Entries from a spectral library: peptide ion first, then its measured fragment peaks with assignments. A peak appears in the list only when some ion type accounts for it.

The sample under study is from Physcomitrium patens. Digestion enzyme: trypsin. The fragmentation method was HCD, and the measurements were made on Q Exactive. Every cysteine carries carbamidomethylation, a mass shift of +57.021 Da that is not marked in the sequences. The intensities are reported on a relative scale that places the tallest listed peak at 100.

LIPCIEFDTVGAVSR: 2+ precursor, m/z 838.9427
[
133.043  2.9% = Imm-C(cam)
175.119  5.1% = y1
199.180  30.5% = a2
227.174  6.7% = b2
230.096  31.9% = internal PC-CO
246.127  14.9% = internal CI-CO
258.091  100.0% = internal PC
262.150  10.6% = y2
274.121  5.3% = internal CI
361.218  6.9% = y3
371.174  36.7% = internal IPC
403.165  10.3% = internal CIE
432.251  3.5% = y4
489.279  25.8% = y5
500.217  24.5% = internal PCIE
588.347  10.0% = y6
647.290  4.8% = internal PCIEF
668.320  2.6% = y12-H2O++
677.333  2.7% = y12++
689.396  23.3% = y7
716.849  5.7% = y13-H2O++
725.854  84.7% = y13++
762.313  5.3% = internal PCIEFD
804.423  24.2% = y8
951.493  43.5% = y9
1062.520  4.9% = y10-H2O
1080.536  58.1% = y10
1193.619  44.1% = y11
1353.639  11.4% = y12
1450.698  25.0% = y13
]
Confidence in the match: 99%

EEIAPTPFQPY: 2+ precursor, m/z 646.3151
[
101.072  5.7% = Imm-Q
102.056  1.9% = a1
120.081  6.3% = Imm-F
136.076  21.5% = Imm-Y
171.112  3.0% = internal PT-CO
181.098  2.7% = internal PT-H2O
182.081  7.7% = y1
199.108  3.5% = internal PT
217.133  7.0% = internal PF-CO
231.097  5.1% = a2
241.082  5.6% = b2-H2O
245.129  13.5% = internal PF
259.092  18.5% = b2
270.146  4.2% = internal APT
276.134  2.1% = internal FQ
279.134  100.0% = y2
354.165  12.5% = b3-H2O
372.176  9.9% = b3
373.187  36.4% = internal PFQ
389.182  6.9% = y3-H2O
390.169  2.1% = y3-NH3
425.207  2.9% = b4-H2O
474.231  3.2% = internal TPFQ
571.290  4.6% = internal PTPFQ
623.306  2.5% = b6-H2O
641.317  2.4% = b6
651.312  5.1% = y5
995.484  2.9% = b9-H2O
]
Confidence in the match: 99%

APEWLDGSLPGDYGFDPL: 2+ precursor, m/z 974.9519
[
120.081  13.9% = Imm-F
136.075  9.5% = Imm-Y
155.081  2.1% = internal PG
159.091  5.5% = Imm-W
169.096  2.4% = b2
185.092  8.0% = internal DP-CO
201.123  2.6% = internal SL
211.144  2.8% = y2-H2O
213.086  7.2% = internal DP
227.101  6.5% = internal PE
229.154  100.0% = y2
270.108  7.9% = internal PGD
298.140  3.8% = b3
326.171  2.6% = y3-H2O
344.180  12.4% = y3
413.180  7.7% = internal PEW
433.171  3.7% = internal PGDY
456.221  2.3% = a4
483.186  5.3% = internal DYGF
484.222  4.1% = b4
490.193  2.6% = internal PGDYG
526.267  4.3% = internal PEWL
569.306  3.3% = a5
597.307  3.7% = b5
637.258  3.3% = internal PGDYGF
641.291  7.3% = internal PEWLD
711.324  3.1% = y6
712.333  3.9% = b6
838.372  7.2% = b8-H2O
856.389  3.4% = b8
865.372  3.7% = y8-H2O
941.473  2.4% = a9
951.456  7.0% = b9-H2O
969.460  5.1% = b9
980.437  10.3% = y9
1238.563  2.2% = b12
]
Confidence in the match: 99%